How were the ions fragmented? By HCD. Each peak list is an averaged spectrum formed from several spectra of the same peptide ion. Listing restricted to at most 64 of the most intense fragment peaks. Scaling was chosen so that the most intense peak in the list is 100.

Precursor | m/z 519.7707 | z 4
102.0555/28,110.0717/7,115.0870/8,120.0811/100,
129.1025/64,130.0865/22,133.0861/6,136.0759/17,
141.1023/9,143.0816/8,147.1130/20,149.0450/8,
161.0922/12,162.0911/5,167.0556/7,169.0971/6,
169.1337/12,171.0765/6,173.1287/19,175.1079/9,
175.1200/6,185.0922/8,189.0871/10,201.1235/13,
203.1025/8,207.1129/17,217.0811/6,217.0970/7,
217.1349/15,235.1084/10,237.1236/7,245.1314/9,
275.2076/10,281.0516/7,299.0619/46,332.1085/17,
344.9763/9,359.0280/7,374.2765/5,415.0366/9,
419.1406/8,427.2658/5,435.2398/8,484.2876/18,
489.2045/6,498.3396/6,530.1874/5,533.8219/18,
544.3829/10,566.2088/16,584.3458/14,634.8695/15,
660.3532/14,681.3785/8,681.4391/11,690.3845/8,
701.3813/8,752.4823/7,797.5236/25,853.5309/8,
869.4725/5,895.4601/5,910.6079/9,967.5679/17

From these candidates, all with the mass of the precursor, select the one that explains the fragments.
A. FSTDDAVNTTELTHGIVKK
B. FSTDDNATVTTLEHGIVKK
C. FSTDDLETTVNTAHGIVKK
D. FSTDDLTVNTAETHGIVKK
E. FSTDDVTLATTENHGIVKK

Candidate C.

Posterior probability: 99%
Peak identities: 120.0811 is F immonium, 129.1025 is y1-H2O, 102.0555 is E immonium, 130.0865 is y1-NH3, 147.1130 is y1, 173.1287 is int. TV-CO, 484.2876 is y9²⁺, 533.8219 is y10²⁺, 967.5679 is y9, 207.1129 is a2, 332.1085 is int. TDD, 566.2088 is b5, 634.8695 is y12²⁺, 584.3458 is y11²⁺, 201.1235 is int. TV, 161.0922 is int. ST-CO, 681.4391 is y6, 189.0871 is int. ST, 275.2076 is y2, 544.3829 is y5, 235.1084 is b2, 175.1079 is int. TT-CO, 419.1406 is int. STDD, 690.3845 is y13-H2O²⁺, 203.1025 is int. TT, 185.0922 is int. TT-H2O, 853.5309 is y8, 110.0717 is H immonium, 752.4823 is y7, 217.0970 is b2-H2O, 171.0765 is int. ST-H2O, 217.0811 is int. TD, 374.2765 is y3, 427.2658 is y8²⁺